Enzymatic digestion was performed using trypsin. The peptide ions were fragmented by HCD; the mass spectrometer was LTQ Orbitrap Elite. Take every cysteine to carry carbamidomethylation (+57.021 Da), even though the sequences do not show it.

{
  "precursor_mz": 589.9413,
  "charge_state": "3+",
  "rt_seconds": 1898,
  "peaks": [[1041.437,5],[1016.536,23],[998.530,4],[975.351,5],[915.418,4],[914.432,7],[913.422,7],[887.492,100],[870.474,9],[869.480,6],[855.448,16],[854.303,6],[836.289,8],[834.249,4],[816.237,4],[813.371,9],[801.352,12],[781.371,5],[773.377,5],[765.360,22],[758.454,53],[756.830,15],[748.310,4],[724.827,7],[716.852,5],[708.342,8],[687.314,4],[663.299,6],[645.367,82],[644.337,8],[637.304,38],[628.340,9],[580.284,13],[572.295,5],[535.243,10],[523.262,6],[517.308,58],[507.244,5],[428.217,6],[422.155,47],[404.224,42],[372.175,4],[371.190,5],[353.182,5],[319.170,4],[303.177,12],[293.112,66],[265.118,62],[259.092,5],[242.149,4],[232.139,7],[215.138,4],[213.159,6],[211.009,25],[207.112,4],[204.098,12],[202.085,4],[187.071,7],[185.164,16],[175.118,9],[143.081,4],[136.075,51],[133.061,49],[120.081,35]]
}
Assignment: AALGYNHQFDDM[+15.9949]TLR
P(correct): 85%
PTMs: oxidation on M12
Calculated mass: 1766.8046 Da
Matched intensity: 15%
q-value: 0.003
Matched peaks: 175.118 (y(1)+) | 913.422 (y(7)+) | 756.830 (y(12)++) | 813.371 (y(13)++) | 143.081 (b(2)+) | 428.217 (b(8)++) | 724.827 (y(12)-CH4SO++) | 748.310 (y(12)-NH3++) | 781.371 (y(13)-CH4SO++) | 120.081 (imm. F) | 136.075 (imm. Y) | 914.432 (y(7)+ isotope)